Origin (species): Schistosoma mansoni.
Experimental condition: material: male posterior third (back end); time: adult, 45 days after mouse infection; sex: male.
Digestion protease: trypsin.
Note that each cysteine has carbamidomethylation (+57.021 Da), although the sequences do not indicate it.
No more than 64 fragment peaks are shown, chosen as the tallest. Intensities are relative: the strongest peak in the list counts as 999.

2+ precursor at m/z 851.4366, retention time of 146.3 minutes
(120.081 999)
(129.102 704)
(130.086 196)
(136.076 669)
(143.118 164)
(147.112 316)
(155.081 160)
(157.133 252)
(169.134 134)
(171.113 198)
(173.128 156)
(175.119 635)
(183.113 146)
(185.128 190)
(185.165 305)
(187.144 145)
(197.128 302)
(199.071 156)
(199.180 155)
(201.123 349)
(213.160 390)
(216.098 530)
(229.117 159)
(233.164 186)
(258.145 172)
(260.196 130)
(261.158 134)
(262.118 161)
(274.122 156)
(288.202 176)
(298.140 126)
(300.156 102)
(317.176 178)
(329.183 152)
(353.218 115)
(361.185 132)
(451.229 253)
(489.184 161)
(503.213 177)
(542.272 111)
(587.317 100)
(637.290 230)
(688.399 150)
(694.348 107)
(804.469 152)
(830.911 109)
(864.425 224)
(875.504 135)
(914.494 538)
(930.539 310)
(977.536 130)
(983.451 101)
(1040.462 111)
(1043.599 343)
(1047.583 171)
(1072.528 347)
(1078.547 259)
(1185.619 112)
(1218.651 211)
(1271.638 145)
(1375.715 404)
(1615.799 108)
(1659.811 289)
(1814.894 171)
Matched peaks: 175.119 -> y1; 1043.599 -> y9; 930.539 -> y8; 199.071 -> b2-H2O; 688.399 -> y6
Peptide call: ESEQNAILEAIVTER
Reliability: strong, 90%
Modifications: none
Theoretical neutral mass: 1700.8581 Da
Precursor mass error: +0.3 ppm
Share of listed intensity explained: 11%
Bond coverage: 4 of 14
Organism: Schistosoma mansoni
Precursor neutral mass: 1700.859 Da